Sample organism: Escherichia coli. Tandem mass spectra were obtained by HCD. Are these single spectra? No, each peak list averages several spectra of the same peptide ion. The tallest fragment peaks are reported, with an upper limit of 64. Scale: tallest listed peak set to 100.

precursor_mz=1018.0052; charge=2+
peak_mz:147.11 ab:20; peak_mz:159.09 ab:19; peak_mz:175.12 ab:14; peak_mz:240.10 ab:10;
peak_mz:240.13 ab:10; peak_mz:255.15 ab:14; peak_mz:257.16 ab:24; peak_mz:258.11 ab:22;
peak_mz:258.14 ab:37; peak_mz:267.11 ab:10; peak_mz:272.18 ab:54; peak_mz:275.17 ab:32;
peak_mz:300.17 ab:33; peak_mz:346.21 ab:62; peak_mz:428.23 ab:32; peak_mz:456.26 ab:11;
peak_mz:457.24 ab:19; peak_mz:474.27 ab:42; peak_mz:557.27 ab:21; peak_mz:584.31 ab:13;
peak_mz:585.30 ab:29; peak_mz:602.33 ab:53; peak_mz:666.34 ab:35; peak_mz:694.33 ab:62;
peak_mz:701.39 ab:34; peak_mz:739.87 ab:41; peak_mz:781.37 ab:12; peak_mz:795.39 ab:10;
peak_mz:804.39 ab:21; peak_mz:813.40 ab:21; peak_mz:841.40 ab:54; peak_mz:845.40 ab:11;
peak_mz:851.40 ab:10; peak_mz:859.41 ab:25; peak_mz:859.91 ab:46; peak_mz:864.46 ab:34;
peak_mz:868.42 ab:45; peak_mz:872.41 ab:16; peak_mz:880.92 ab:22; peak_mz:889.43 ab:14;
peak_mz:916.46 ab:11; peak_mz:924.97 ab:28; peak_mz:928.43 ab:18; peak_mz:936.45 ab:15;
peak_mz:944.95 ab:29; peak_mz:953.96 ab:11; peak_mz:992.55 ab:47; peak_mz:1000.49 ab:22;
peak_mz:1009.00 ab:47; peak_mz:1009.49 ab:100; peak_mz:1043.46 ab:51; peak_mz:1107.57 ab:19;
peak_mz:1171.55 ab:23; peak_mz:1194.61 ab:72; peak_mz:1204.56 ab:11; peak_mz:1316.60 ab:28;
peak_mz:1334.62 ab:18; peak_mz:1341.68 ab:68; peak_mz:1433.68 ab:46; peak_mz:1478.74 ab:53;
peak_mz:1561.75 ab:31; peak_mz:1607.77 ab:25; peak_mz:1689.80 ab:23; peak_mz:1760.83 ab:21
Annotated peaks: 1009.49 (parent-NH3++), 1194.61 (y10), 1341.68 (y11), 694.33 (b5), 346.21 (y3), 841.40 (b6), 272.18 (a2), 1478.74 (y12), 602.33 (y5), 1043.46 (b8), 1009.00 (parent-H2O++), 992.55 (y8), 1433.68 (b11), 859.91 (y14-NH3++), 868.42 (y14++), 474.27 (y4), 739.87 (y12++), 258.14 (y2-NH3), 666.34 (a5), 701.39 (y6), 864.46 (y7), 300.17 (b2), 275.17 (y2), 428.23 (b3), 1561.75 (b12), 585.30 (y5-NH3), 944.95 (b15++), 924.97 (y15++), 1316.60 (b10-H2O), 859.41 (y14-H2O++), 1607.77 (y13), 257.16 (y2-H2O), 1171.55 (b9), 1689.80 (b13), 880.92 (b14++), 258.11 (int QE), 804.39 (y13++), 557.27 (b4), 1760.83 (b14), 813.40 (a6), 147.11 (y1), 159.09 (imm. W), 1107.57 (y9), 457.24 (y4-NH3), 928.43 (b7), 1334.62 (b10), 872.41 (b14-NH3++), 936.45 (b15-NH3++), 781.37 (b12++), 916.46 (y15-NH3++), 845.40 (b13++), 456.26 (y4-H2O), 240.10 (int QE-H2O), 795.39 (y13-H2O++), 267.11 (int EH)
Candidate sequences: {"WLQEHFSDKYVQQAQK": "very strong, 99%"}
Bond coverage: 15 of 15
Source protein: Ribosomal RNA large subunit methyltransferase E (rlmE, P0C0R7)
Taxon: Escherichia coli
Order not shown by the fragments: none